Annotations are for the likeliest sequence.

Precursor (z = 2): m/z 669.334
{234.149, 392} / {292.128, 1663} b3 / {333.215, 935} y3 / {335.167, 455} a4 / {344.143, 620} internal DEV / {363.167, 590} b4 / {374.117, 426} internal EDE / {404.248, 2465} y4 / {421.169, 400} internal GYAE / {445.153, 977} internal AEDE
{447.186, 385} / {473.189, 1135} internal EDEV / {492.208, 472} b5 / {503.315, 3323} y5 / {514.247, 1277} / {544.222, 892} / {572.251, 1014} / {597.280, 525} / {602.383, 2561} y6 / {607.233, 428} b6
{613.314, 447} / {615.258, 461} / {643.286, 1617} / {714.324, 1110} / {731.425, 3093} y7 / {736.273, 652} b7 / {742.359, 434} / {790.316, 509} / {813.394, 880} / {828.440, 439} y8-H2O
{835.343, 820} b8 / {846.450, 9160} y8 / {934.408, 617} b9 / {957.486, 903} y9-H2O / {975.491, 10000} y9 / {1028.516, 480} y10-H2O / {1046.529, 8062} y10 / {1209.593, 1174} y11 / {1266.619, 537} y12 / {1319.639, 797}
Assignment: AGYAEDEVVAVSK
ID confidence: confident, 99%
Modified residues: none
Calculated monoisotopic mass: 1336.6511 Da
Share of listed intensity explained: 83%
Backbone bonds with an ion: 10 of 12
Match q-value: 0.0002
Protein: Autonomous glycyl radical cofactor (grcA, P68067)
Taxon: Escherichia coli
Observed mass: 1336.653 Da
Order taken from the database: V11-K13

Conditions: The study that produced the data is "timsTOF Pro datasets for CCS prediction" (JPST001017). Origin (species): Escherichia coli. Tryptic digest of Escherichia coli proteins was fractionated by strong cation exchange (SCX) StageTips and measured on a trapped ion mobility instrument. The data serve to test a model that predicts peptide collision cross section (CCS) values. Enzyme: trypsin. For these measurements the instrument was timsTOF Pro.